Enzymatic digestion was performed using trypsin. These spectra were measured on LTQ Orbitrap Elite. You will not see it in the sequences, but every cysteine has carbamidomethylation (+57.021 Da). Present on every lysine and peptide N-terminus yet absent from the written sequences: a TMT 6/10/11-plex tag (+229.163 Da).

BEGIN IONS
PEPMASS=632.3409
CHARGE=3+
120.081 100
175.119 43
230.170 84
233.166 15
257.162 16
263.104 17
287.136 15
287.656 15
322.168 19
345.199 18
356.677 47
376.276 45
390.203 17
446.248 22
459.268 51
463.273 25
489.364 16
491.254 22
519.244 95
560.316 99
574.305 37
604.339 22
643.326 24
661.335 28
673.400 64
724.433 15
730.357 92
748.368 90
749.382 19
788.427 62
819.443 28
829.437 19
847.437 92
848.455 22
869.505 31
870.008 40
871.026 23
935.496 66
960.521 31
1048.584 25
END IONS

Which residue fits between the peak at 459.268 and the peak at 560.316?
Gap 101.048: threonine (T), residue mass 101.048.

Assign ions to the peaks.
* 175.119 = y1
* 459.268 = y4
* 560.316 = y5
* 673.400 = y6
* 788.427 = y7
* 935.496 = y8
* 1048.584 = y9
* 345.199 = b1
* 446.248 = b2
* 574.305 = b3
* 661.335 = b4
* 748.368 = b5
* 847.437 = b6
* 960.521 = b7
* 257.162 = y2-NH3
* 643.326 = b4-H2O
* 730.357 = b5-H2O
* 819.443 = a6
* 263.104 = int. FD
* 287.136 = int. TGQ
* 120.081 = immonium F
* 230.170 = intact tag

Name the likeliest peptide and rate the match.
1. DTQSSVLFDITGQVR [very strong, 99%]